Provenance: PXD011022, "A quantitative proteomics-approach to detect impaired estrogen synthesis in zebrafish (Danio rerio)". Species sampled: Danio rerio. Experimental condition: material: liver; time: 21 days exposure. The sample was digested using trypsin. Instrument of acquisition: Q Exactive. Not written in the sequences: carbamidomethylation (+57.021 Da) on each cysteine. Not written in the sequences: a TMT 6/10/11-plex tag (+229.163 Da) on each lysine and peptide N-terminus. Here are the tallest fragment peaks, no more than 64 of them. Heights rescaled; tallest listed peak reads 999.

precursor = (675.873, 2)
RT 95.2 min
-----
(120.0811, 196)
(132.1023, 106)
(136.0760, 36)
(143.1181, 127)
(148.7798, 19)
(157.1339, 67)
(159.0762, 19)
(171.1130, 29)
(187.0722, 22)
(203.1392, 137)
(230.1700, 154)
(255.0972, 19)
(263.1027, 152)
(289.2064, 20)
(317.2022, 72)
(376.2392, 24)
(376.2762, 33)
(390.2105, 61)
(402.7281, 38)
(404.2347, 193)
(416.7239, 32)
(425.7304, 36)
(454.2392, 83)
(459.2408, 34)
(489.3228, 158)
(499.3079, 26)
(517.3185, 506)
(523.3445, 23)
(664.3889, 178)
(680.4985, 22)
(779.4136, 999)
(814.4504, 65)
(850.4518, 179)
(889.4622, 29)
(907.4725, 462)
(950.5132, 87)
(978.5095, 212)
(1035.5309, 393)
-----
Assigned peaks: y1 +L 132.1023, y2 +A 203.1392, b1 +S 317.2022, b2 +S 404.2347, b3 +I 517.3185, b4 +F 664.3889, b5 +D 779.4136, b6 +A 850.4518, b7 +G 907.4725, b8 +A 978.5095, b9 +G 1035.5309, b3-H2O 499.3079, b7-H2O 889.4622, a1 289.2064, a2 376.2392, a3 489.3228, a8 950.5132, internal-GI-CO 143.1181, internal-DA-CO 159.0762, internal-GI 171.1130, internal-DA 187.0722, internal-FD 263.1027, imm. F 120.0811, intact tag 230.1700
Top candidate: SSIFDAGAGIAL [high]
Matched intensity: 89%
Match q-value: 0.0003
From protein: Glyceraldehyde-3-phosphate dehydrogenase (gapdh, Q5XJ10)
Species: Danio rerio
Specificity: one end was not made by the enzyme
Residues the ladder does not order: none